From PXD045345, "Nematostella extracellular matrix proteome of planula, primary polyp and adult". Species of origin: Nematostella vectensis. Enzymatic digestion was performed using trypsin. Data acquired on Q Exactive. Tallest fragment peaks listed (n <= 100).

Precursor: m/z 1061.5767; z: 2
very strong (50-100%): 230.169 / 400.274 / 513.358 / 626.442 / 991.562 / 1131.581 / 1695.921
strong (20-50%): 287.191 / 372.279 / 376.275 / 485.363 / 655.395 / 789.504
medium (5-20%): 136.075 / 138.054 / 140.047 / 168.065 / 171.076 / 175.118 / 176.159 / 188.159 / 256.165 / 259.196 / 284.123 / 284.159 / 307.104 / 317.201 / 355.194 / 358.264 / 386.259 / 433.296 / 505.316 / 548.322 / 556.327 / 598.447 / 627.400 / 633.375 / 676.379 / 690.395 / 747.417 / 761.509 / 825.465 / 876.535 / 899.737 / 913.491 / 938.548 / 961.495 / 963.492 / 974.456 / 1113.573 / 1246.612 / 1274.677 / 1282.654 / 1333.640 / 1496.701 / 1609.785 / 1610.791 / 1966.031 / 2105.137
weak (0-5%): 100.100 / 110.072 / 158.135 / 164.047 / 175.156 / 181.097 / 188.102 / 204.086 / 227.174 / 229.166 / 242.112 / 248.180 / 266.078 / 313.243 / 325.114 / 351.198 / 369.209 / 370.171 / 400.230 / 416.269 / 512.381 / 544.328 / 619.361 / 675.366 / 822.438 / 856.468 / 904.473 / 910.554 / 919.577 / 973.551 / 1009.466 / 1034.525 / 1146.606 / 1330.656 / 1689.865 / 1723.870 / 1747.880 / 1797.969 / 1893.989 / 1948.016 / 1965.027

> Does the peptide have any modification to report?
Yes. Modification entry: a TMT 6/10/11-plex tag on the N-terminus and a TMT 6/10/11-plex tag on K16.

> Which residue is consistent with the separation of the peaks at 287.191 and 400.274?
Difference 113.083, in line with leucine or isoleucine (L/I) (residue mass 113.084).

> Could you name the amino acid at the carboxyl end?
K, that is, lysine.

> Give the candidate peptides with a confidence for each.
[TMT6plex]-GLILYSDPADTGGQEK[TMT6plex]
Reliability: confident, 99%

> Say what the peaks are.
{"376.28": "y1", "505.32": "y2", "633.38": "y3", "690.40": "y4", "747.42": "y5", "963.49": "y7", "1034.53": "y8", "1131.58": "y9", "1246.61": "y10", "1333.64": "y11", "1496.70": "y12", "1609.79": "y13", "287.19": "b1", "400.27": "b2", "513.36": "b3", "626.44": "b4", "789.50": "b5", "876.54": "b6", "991.56": "b7", "1274.68": "b10", "358.26": "y1-H2O", "1113.57": "y9-H2O", "973.55": "b7-H2O", "259.20": "a1", "372.28": "a2", "485.36": "a3", "598.45": "a4", "761.51": "a5", "227.17": "int LI", "284.12": "int DPA", "136.08": "immonium Y", "230.17": "whole tag"}

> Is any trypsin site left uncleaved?
The peptide contains none.

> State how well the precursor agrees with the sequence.
The expected m/z is 1061.5752, making the error +1.4 ppm.